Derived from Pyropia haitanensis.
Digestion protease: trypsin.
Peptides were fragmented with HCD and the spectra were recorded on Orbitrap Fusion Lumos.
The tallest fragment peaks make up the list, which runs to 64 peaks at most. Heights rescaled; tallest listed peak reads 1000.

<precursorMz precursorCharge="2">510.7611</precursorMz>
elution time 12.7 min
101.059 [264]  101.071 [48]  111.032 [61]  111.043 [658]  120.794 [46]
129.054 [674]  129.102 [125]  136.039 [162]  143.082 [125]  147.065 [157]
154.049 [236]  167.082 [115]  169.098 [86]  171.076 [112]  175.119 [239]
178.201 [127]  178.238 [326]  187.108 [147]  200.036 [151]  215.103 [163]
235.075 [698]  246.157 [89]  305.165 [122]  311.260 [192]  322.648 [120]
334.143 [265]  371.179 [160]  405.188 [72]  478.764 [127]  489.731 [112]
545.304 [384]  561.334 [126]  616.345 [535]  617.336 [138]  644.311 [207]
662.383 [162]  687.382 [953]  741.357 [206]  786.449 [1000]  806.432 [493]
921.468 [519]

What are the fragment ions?
y1 +R = 175.119; y5 = 545.304; y6 +A = 616.345; y7 +A = 687.382; y8 +V = 786.449; b2 +SM(ox) = 235.075; b3 +V = 334.143; b4 +A = 405.188; b2-64 = 171.076; p-64(2+) = 478.764

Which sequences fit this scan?
SM(ox)VAAGLAER
Posterior probability: 98%

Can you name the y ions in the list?
y1, y5, y6, y7 and y8.

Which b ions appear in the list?
b2, b3 and b4.

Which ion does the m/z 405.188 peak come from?
At m/z 405.188: b4, corresponding to the first 4 residues (SMVA), charge 1+.

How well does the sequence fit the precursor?
The error is +0.7 ppm, given a calculated m/z of 510.7608.